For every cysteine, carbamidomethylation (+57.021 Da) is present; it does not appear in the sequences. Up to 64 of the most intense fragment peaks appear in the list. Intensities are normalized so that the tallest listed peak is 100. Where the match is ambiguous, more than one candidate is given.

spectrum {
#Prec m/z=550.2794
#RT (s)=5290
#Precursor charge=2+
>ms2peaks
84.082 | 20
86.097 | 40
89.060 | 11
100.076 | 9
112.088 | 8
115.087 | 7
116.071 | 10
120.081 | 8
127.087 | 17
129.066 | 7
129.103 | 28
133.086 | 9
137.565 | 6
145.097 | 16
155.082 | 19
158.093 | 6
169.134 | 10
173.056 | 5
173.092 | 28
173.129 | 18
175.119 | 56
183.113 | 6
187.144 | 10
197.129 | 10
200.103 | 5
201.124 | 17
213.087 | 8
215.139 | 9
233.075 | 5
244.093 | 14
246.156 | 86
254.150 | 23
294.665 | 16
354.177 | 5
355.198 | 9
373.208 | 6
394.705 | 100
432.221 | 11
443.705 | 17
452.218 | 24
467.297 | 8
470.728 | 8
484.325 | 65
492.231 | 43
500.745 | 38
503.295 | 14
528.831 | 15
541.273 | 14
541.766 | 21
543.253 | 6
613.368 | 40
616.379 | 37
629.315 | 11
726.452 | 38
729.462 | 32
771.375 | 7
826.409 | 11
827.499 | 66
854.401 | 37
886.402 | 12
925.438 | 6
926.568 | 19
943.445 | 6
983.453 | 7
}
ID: VPDAERGEAR 0.99
Elemental formula: C44H74N16O17; Precursor mass error: +2.2 ppm; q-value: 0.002; Protein: Cytochrome c domain-containing protein (NITINOP_3148, A0A0S4KY46); Residues: 36-45; Order taken from the database: A4-E5, G7-E8
What each peak is: y1 = 175.119 | y2 = 246.156 | y4 = 432.221 | y5²⁺ = 294.665 | y7²⁺ = 394.705 | y8²⁺ = 452.218 | y9²⁺ = 500.745 | b2 = 197.129 | b8 = 854.401 | b9 = 925.438 | y1-NH3 = 158.093 | y7-NH3 = 771.375 | y8-NH3 = 886.402 | y8-NH3²⁺ = 443.705 | y9-NH3 = 983.453 | y9-NH3²⁺ = 492.231 | b7-H2O²⁺ = 354.177 | a2 = 169.134 | a8 = 826.409 | p-H2O²⁺ = 541.273 | p-NH3²⁺ = 541.766 | int(PD) = 213.087 | imm. R-NH3 = 112.088

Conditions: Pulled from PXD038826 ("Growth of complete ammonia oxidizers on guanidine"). Sampled organism(s): Candidatus Nitrospira inopinata. Cells lysed in urea/thiourea, reduced with DTT, alkylated with iodoacetamide, trypsin digested, desalted on C18 ZipTips; nanoLC-MS on Q Exactive HF, Orbitrap MS 350-1550 m/z at 120,000 resolution. Protease for the digest: trypsin. Run on Q Exactive HF, fragmented with HCD.